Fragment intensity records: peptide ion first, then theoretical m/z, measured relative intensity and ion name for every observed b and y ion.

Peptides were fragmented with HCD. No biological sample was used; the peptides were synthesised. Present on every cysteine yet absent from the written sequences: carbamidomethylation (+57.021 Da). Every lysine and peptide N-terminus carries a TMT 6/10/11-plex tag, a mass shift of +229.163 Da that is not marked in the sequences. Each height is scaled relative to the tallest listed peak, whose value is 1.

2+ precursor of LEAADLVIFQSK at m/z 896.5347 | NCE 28
'343.254','0.460' b1; '376.276','0.380' y1; '463.308','0.430' y2; '472.297','0.510' b2; '543.334','0.210' b3
'591.366','0.340' y3; '614.371','0.340' b4; '729.398','1.000' b5; '738.435','0.740' y4; '842.482','0.460' b6
'851.519','0.710' y5; '941.551','0.730' b7; '950.587','0.310' y6; '1054.635','0.450' b8; '1063.671','0.570' y7
'1178.698','0.200' y8; '1201.703','0.170' b9; '1249.735','0.150' y9; '1320.772','0.180' y10; '1329.762','0.100' b10
'1416.794','0.070' b11; '1449.815','0.140' y11

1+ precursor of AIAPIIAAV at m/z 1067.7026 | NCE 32
'189.123','0.020' y2; '301.207','0.310' b1; '373.245','0.020' y4; '414.291','0.630' b2; '485.328','1.000' b3
'582.381','0.110' b4; '583.381','0.050' y6; '654.419','0.010' y7; '695.465','0.330' b5; '808.549','0.220' b6
'879.586','0.160' b7; '950.624','0.070' b8

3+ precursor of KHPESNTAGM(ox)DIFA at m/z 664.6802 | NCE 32
'237.123','0.360' y2; '294.218','0.010' b1²⁺; '362.747','0.080' b2²⁺; '475.795','0.100' b4²⁺; '519.311','0.030' b5²⁺
'576.332','0.150' b6²⁺; '587.428','0.060' b1; '626.856','0.270' b7²⁺; '662.375','0.500' b8²⁺; '690.885','0.540' b9²⁺
'724.487','0.100' b2; '764.403','0.140' b10²⁺; '821.917','1.000' b11²⁺; '878.459','0.080' b12²⁺; '950.582','0.010' b4

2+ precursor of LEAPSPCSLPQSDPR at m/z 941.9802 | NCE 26
'175.119','0.020' y1; '272.172','1.000' y2; '343.254','0.050' b1; '472.297','0.100' b2; '543.334','0.130' b3
'699.342','0.040' y6; '727.419','0.040' b5; '1071.534','0.020' b8; '1156.542','0.020' y10; '1184.618','0.080' b9
'1340.626','0.080' y12; '1411.663','0.030' y13; '1540.706','0.020' y14; '1611.789','0.320' b13